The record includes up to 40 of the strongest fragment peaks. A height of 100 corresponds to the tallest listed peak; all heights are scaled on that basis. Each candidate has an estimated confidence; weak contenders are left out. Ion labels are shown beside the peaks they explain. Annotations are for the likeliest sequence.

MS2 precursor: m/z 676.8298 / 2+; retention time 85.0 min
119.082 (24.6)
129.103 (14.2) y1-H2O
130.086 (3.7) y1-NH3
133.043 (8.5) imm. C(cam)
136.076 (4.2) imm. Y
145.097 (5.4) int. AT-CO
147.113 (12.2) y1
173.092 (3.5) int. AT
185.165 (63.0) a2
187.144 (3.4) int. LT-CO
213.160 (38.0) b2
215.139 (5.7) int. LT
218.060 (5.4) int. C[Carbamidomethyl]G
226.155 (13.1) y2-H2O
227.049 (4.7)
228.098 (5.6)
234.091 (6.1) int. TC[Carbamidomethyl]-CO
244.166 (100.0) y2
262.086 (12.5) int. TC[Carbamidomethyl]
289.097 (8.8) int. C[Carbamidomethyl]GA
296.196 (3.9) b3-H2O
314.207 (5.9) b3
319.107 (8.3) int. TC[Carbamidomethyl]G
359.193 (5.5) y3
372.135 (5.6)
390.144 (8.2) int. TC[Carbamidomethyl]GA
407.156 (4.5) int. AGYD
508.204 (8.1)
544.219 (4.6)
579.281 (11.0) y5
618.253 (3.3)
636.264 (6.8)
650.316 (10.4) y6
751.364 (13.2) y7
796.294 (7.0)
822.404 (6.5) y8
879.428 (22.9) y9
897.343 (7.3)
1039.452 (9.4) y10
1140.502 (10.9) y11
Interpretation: VLTC[Carbamidomethyl]GATAGYDPK
Estimated confidence: 99%
Other candidates: none
Modified residues: carbamidomethylation on C4
Backbone bonds with an ion: 10 of 12
Protein: Chlorophyll synthesis pathway protein BchC (L490_0932, A0ABR4RH52)
Location: 255-267
Precursor neutral mass: 1351.645 Da
Stretches of unproven order: V1-L2, G9-Y10

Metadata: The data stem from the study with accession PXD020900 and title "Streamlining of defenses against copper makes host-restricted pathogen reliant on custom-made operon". Sample from Bordetella bronchiseptica. The sample: material: cells; medium: Stainer-Scholte medium. Peptides were generated by digestion with trypsin. Mass spectrometer: Q Exactive.